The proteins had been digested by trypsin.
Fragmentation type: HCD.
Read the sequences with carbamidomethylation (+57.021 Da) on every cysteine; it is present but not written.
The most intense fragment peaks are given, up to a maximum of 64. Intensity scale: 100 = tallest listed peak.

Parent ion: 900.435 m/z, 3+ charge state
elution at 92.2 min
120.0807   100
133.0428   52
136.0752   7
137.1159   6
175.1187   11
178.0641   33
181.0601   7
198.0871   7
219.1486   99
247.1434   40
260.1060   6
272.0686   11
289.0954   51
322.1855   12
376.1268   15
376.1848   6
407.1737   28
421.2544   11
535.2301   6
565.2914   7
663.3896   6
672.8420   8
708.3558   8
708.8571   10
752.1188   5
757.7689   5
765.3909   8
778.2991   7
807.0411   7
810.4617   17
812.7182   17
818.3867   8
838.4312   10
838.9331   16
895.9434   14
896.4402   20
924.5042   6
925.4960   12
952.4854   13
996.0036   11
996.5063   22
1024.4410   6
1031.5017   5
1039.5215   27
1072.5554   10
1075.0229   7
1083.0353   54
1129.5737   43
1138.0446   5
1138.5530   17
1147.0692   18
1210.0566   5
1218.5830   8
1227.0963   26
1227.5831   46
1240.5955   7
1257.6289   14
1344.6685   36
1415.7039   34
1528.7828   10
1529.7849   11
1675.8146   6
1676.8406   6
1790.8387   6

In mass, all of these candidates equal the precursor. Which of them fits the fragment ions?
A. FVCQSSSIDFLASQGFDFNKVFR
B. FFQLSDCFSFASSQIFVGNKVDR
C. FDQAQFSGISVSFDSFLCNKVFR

A

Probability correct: 99%
Peak identities:
| m/z | ion |
|---|---|
| 120.0807 | imm(F) |
| 133.0428 | imm(C(cam)) |
| 175.1187 | y1+ |
| 219.1486 | a2+ |
| 247.1434 | b2+ |
| 260.1060 | internal-VC |
| 289.0954 | internal-CQ |
| 322.1855 | y2+ |
| 376.1268 | internal-CQS |
| 376.1848 | internal-IDF |
| 407.1737 | b3+ |
| 421.2544 | y3+ |
| 535.2301 | b4+ |
| 565.2914 | y9++ |
| 663.3896 | y5+ |
| 672.8420 | y11++ |
| 708.3558 | y12++ |
| 708.8571 | y12++ M+1 |
| 810.4617 | y6+ |
| 818.3867 | y21+++ |
| 838.4312 | y14++ |
| 838.9331 | y14++ M+1 |
| 895.9434 | y15++ |
| 896.4402 | y15++ M+1 |
| 925.4960 | y7+ |
| 952.4854 | y16++ |
| 996.0036 | y17++ |
| 996.5063 | y17++ M+1 |
| 1024.4410 | b9+ |
| 1039.5215 | y18++ |
| 1072.5554 | y8+ |
| 1083.0353 | y19++ |
| 1129.5737 | y9+ |
| 1138.5530 | y20-NH3++ |
| 1147.0692 | y20++ |
| 1257.6289 | y10+ |
| 1344.6685 | y11+ |
| 1415.7039 | y12+ |
| 1528.7828 | y13+ |
| 1529.7849 | y13+ M+1 |